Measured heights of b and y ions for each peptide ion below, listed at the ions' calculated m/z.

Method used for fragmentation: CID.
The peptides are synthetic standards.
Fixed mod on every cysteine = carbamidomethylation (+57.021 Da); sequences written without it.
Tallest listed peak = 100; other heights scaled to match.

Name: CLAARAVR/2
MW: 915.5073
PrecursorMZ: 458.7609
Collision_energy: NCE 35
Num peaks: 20
175.119 55 y1
251.166 2 y4^2
274.122 26 b2
274.187 26 y2
286.652 5 b5^2
286.685 5 y5^2
322.171 14 b6^2
322.204 14 y6^2
345.159 59 b3
345.224 59 y3
371.705 6 b7^2
378.746 10 y7^2
416.196 7 b4
501.326 2 y4
572.297 17 b5
572.363 17 y5
643.334 28 b6
643.400 28 y6
742.403 100 b7
756.484 1 y7

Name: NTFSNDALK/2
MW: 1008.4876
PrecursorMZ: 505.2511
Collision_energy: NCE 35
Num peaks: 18
147.113 1 y1
216.098 35 b2
260.197 3 y2
324.172 1 y6^2
331.234 3 y3
363.166 16 b3
397.706 6 y7^2
446.261 2 y4
448.230 12 y8^2
450.198 4 b4
560.304 8 y5
564.241 1 b5
647.336 57 y6
679.268 1 b6
750.305 1 b7
794.404 100 y7
863.389 3 b8
895.452 1 y8

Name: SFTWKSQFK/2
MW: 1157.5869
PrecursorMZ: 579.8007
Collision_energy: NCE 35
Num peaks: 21
235.108 14 b2
255.140 1 y4^2
294.181 10 y2
319.187 2 y5^2
336.155 14 b3
412.227 10 y6^2
422.240 3 y3
433.214 1 b7^2
462.751 100 y7^2
506.748 1 b8^2
509.272 59 y4
522.235 3 b4
536.285 16 y8^2
637.367 50 y5
650.330 2 b5
737.362 4 b6
823.446 60 y6
865.420 7 b7
924.494 58 y7
1012.489 10 b8
1071.562 1 y8

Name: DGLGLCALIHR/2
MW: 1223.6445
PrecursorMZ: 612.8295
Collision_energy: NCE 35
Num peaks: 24
173.056 1 b2
175.119 5 y1
286.140 6 b3
305.195 1 y5^2
312.178 35 y2
343.161 11 b4
385.211 12 y6^2
425.262 39 y3
441.753 7 y7^2
456.245 11 b5
470.263 60 y8^2
525.774 2 b10^2
526.805 25 y9^2
538.346 25 y4
555.316 100 y10^2
609.383 3 y5
687.313 6 b7
769.414 87 y6
800.397 15 b8
882.498 18 y7
913.481 9 b9
939.519 40 y8
1050.540 18 b10
1052.603 1 y9

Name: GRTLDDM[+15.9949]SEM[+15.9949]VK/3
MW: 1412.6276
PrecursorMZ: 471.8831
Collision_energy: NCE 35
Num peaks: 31
147.113 7 y1
158.092 1 b3^2
197.112 1 y3^2
214.130 3 b2
246.181 9 y2
272.148 7 b5^2
305.149 10 y5^2
315.178 3 b3
329.661 7 b6^2
378.667 31 y6^2
393.217 13 y3
403.179 92 b7^2
428.262 14 b4
436.180 33 y7^2
446.695 16 b8^2
493.694 9 y8^2
511.216 5 b9^2
522.259 24 y4
543.289 27 b5
550.236 2 y9^2
584.734 13 b10^2
600.760 2 y10^2
609.291 100 y5
634.268 29 b11^2
658.315 19 b6
756.327 5 y6
805.351 4 b7
871.354 2 y7
892.383 1 b8
986.381 1 y8
1168.461 1 b10

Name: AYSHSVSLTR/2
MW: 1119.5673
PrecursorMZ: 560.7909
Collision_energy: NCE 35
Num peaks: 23
175.119 8 y1
235.108 10 b2
276.167 7 y2
288.179 2 y5^2
322.140 5 b3
323.153 2 b6^2
389.251 8 y3
400.225 54 y7^2
423.211 2 b8^2
443.741 100 y8^2
459.199 16 b4
476.283 36 y4
525.272 23 y9^2
546.231 22 b5
575.351 32 y5
645.299 12 b6
662.383 79 y6
732.331 4 b7
799.442 23 y7
845.415 5 b8
886.474 28 y8
946.463 7 b9
1049.537 1 y9

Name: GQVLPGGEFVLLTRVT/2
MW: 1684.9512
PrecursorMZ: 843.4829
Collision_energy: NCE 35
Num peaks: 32
285.156 14 b3
375.235 5 y3
398.240 16 b4
476.283 9 y4
495.293 1 b5
539.319 1 y9^2
552.314 1 b6
589.367 10 y5
596.340 1 y11^2
609.336 1 b7
644.867 23 y12^2
701.409 18 y13^2
702.451 11 y6
734.420 22 b14^2
738.378 3 b8
750.943 1 y14^2
783.954 39 b15^2
801.519 2 y7
814.972 1 y15^2
885.446 2 b9
948.588 4 y8
984.515 8 b10
1077.630 1 y9
1097.599 8 b11
1134.652 2 y10
1191.673 4 y11
1210.683 10 b12
1288.726 100 y12
1311.731 5 b13
1401.810 7 y13
1467.832 1 b14
1500.878 1 y14

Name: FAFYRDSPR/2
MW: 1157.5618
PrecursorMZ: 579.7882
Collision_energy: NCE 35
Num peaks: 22
175.119 7 y1
219.113 5 b2
272.172 5 y2
315.670 1 y5^2
343.176 2 b5^2
359.204 63 y3
366.181 3 b3
397.201 3 y6^2
400.690 2 b6^2
444.206 1 b7^2
470.735 5 y7^2
474.231 8 y4
506.254 12 y8^2
529.245 5 b4
630.332 2 y5
685.346 7 b5
793.395 2 y6
800.373 100 b6
887.405 7 b7
940.464 1 y7
984.457 3 b8
1011.501 6 y8

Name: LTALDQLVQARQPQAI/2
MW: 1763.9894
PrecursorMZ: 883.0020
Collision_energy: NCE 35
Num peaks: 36
286.176 1 b3
331.198 1 y3
399.260 1 b4
428.250 36 y4
456.257 1 y8^2
514.287 4 b5
556.309 11 y5
562.333 1 y10^2
605.351 1 b11^2
626.362 2 y11^2
642.346 4 b6
669.380 2 b12^2
712.410 65 y6
717.907 4 b13^2
740.418 2 y13^2
755.430 11 b7
775.936 4 y14^2
781.936 35 b14^2
783.447 43 y7
817.455 69 b15^2
826.460 6 y15^2
854.498 27 b8
911.506 56 y8
982.557 18 b9
1010.574 28 y9
1053.594 31 b10
1123.658 12 y10
1209.695 47 b11
1251.717 7 y11
1337.754 100 b12
1366.744 5 y12
1434.806 1 b13
1479.828 1 y13
1550.865 1 y14
1562.865 1 b14
1633.902 1 b15

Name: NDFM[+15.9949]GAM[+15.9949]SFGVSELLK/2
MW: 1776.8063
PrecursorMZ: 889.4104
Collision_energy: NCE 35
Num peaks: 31
260.197 3 y2
373.281 11 y3
377.146 19 b3
490.277 1 y9^2
502.324 11 y4
524.181 21 b4
581.202 5 b5
589.356 84 y5
599.313 2 y11^2
627.824 1 y12^2
652.240 17 b6
688.424 12 y6
701.341 44 y13^2
745.445 88 y7
774.875 100 y14^2
799.275 21 b7
832.389 12 y15^2
892.514 1 y8
979.546 69 y9
1033.375 20 b9
1090.397 4 b10
1126.581 67 y10
1189.465 27 b11
1197.618 16 y11
1254.640 91 y12
1276.497 4 b12
1401.675 28 y13
1405.540 7 b13
1518.624 8 b14
1548.744 2 y14
1631.708 11 b15

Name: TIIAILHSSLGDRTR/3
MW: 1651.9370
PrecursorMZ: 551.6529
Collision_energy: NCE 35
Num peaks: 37
175.119 1 y1
215.139 5 b2
216.638 1 y3^2
274.151 1 y4^2
276.167 1 y2
302.662 1 y5^2
328.223 2 b3
359.204 1 y6^2
399.260 2 b4
402.720 1 y7^2
425.263 1 b8^2
432.268 2 y3
446.236 3 y8^2
512.344 2 b5
514.765 11 y9^2
525.321 3 b10^2
547.295 1 y4
571.307 12 y10^2
604.316 1 y5
611.346 1 b12^2
625.428 2 b6
627.849 9 y11^2
663.368 18 y12^2
689.396 1 b13^2
717.400 1 y6
719.910 100 y13^2
739.920 1 b14^2
762.487 3 b7
776.452 1 y14^2
804.432 1 y7
849.519 1 b8
891.464 2 y8
936.551 1 b9
1028.523 1 y9
1049.635 1 b10
1141.607 1 y10
1221.684 1 b12

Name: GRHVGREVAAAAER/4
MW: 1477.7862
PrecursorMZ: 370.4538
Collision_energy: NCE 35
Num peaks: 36
175.119 5 y1
176.098 1 b3^2
188.103 4 y3^2
214.130 1 b2
221.798 1 b6^3
223.622 1 y4^2
254.143 1 b5^2
259.140 3 y5^2
264.812 2 b7^3
294.659 1 y6^2
304.162 14 y2
332.194 1 b6^2
343.853 1 y10^3
344.193 1 y7^2
345.193 20 b10^3
351.189 3 b3
375.199 29 y3
392.551 1 b12^3
435.565 1 b13^3
446.236 31 y4
446.249 31 b8^2
474.596 1 y13^3
486.765 1 y9^2
507.279 1 b5
515.275 4 y10^2
517.273 100 y5
517.286 100 b10^2
552.805 32 b11^2
564.810 2 y11^2
588.310 3 y6
588.323 3 b12^2
633.339 1 y12^2
663.380 1 b6
687.378 1 y7
792.422 1 b7
816.421 1 y8